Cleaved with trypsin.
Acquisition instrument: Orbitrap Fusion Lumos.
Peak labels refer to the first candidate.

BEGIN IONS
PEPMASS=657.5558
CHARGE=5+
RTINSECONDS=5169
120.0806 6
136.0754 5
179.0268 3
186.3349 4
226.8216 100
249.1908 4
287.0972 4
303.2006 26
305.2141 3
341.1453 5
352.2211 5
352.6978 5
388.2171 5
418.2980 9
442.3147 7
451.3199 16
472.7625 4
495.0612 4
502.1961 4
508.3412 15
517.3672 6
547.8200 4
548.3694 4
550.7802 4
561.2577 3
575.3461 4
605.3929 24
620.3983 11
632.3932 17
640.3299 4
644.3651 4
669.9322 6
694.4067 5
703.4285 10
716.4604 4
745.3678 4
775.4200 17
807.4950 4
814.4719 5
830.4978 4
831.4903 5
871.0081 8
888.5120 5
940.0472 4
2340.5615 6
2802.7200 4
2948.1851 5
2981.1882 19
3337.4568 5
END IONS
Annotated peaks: 451.3199: y1 +K(tmtpro), 508.3412: y2 +G, 605.3929: y3 +P, 303.2006: y3 2+, 418.2980: b1 +(tmtpro)-I, 517.3672: b2 +V, 632.3932: b3 +D, 703.4285: b4 +A, 831.4903: b5 +Q, 888.5120: b6 +G, 287.0972: internal GND, 120.0806: F immonium, 136.0754: Y immonium, 305.2141: whole tag
Proposed peptides:
#1 (tmtpro)-IVDAQGNDVLIPGTDM(ox)PAQYFLPGK(tmtpro) (90%)
Theoretical neutral mass: 3282.7455 Da; Mass error: -0.9 ppm; Explained intensity: 34%; Backbone bonds with an ion: 9 of 24